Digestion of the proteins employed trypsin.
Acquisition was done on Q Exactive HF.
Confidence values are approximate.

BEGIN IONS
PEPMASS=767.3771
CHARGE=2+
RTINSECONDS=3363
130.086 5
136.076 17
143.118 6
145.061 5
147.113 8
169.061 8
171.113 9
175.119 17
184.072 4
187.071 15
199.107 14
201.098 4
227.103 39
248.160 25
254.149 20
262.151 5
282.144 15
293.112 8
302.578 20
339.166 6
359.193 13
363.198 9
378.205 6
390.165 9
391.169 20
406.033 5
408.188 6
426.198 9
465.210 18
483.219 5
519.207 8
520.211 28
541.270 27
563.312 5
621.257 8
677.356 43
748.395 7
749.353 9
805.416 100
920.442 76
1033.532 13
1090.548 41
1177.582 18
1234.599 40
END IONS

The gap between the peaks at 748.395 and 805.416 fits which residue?
Difference 57.021, in line with glycine (G) (residue mass 57.021).

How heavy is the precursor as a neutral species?
1532.740 Da, where the mass equals 2 times (m/z − 1.00728).

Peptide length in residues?
17 residues long.

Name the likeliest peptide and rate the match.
{"EGIGSGLDGAGGSITSR": "99%"}

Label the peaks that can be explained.
y1 = 175.119; y2 = 262.151; y3 = 363.198; y5 = 563.312; y7 = 677.356; y8 = 748.395; y9 = 805.416; y10 = 920.442; y11 = 1033.532; y12 = 1090.548; y13 = 1177.582; y14 = 1234.599; b2 = 187.071; b2-H2O = 169.061; b3-H2O = 282.144; b4-H2O = 339.166; b5-H2O = 426.198; b6-H2O = 483.219; internal-GI-CO = 143.118; internal-GS = 145.061; internal-GI = 171.113; internal-GSIT = 359.193

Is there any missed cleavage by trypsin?
No site was missed.

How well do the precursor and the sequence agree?
Using the theoretical m/z of 767.3788, one obtains an error of -2.2 ppm.